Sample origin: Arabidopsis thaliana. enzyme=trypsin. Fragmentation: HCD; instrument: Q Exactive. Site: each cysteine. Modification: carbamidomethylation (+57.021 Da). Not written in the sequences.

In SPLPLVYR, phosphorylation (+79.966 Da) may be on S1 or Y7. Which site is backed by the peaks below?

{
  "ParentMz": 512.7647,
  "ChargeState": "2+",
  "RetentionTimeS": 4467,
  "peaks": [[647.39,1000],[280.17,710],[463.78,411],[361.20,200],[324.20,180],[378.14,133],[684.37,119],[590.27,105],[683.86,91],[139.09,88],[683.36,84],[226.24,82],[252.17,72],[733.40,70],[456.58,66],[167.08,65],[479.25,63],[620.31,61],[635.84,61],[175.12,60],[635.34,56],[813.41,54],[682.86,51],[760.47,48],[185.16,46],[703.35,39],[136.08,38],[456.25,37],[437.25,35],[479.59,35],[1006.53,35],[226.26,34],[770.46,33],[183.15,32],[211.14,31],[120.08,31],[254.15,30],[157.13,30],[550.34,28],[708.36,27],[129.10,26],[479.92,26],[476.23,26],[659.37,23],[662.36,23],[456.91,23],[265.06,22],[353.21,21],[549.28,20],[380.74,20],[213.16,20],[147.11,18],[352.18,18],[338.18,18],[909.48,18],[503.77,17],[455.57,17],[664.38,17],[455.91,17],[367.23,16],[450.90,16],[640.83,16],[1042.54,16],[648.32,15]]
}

The site is S1: S[Phospho]PLPLVYR. y5++ at 324.20, b3+ at 378.14 and y5+ at 647.39 will fit S1 but will not fit Y7.

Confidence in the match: 0.99
Assigned peaks:
mz,ion
136.08,imm Y
167.08,b2-H3PO4+
175.12,y1+
183.15,PL-CO internal
185.16,LV-CO internal
211.14,PL internal
213.16,LV internal
265.06,b2+
280.17,b3-H3PO4+
324.20,y5++
338.18,y2+
378.14,b3+
380.74,y6++
437.25,y3+
463.78,p-H3PO4++
550.34,y4+
647.39,y5+
760.47,y6+